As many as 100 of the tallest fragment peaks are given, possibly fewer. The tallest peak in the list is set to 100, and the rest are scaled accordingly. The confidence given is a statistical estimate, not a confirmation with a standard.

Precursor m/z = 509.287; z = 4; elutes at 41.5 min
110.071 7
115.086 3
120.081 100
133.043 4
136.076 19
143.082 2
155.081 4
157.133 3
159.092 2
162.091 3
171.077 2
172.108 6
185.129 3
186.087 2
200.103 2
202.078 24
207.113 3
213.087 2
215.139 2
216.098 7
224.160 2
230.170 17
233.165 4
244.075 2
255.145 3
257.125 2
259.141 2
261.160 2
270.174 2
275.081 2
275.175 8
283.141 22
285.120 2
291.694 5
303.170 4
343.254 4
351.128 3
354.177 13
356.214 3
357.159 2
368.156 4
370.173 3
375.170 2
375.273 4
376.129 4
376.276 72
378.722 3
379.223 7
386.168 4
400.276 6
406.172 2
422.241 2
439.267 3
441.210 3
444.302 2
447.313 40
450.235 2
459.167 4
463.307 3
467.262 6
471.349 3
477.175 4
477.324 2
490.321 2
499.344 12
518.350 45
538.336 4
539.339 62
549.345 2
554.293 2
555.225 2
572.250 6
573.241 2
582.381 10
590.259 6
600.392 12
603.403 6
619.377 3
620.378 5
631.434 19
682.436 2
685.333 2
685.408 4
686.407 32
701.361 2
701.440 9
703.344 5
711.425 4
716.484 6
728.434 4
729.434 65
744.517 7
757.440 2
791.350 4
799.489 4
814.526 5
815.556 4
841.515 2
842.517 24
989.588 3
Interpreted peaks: Imm-F = 120.081 | Imm-C(cam) = 133.043 | b_2 = 216.098 | y_2++ = 224.160 | tag ion = 230.170 | internal GQA = 257.125 | internal PGQ = 283.141 | internal PGQA = 354.177 | internal C[+57.0215]TL-H2O = 357.159 | internal SPGQ = 370.173 | internal C[+57.0215]TL = 375.170 | b_3 = 376.129 | y_1 = 376.276 | y_2 = 447.313 | b_4-H2O = 459.167 | internal PGQAL = 467.262 | b_4 = 477.175 | y_3 = 518.350 | y_9++ = 549.345 | b_5-H2O = 572.250 | b_5 = 590.259 | y_4 = 631.434 | b_6-H2O = 685.333 | b_6 = 703.344 | y_5 = 744.517 | y_6 = 815.556
First choice: TNC[+57.0215]TLIFSPGQALLAAK[+229.1629]
Confidence: 99%
PTMs: carbamidomethylation on C3 and a TMT 6/10/11-plex tag on K17 | Calculated mass: 2033.1182 Da | Intensity explained: 46% | Bonds covered: 12 of 16 | Precursor neutral mass: 2033.119 Da

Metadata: The biological material was derived from Chryseobacterium sp. P567. Sample conditions: strain: WX1; material: cells; time: 24 h; medium: doxycycline degradation medium. The protease here was trypsin. Fragmentation by HCD; spectra measured on Orbitrap Exploris 480.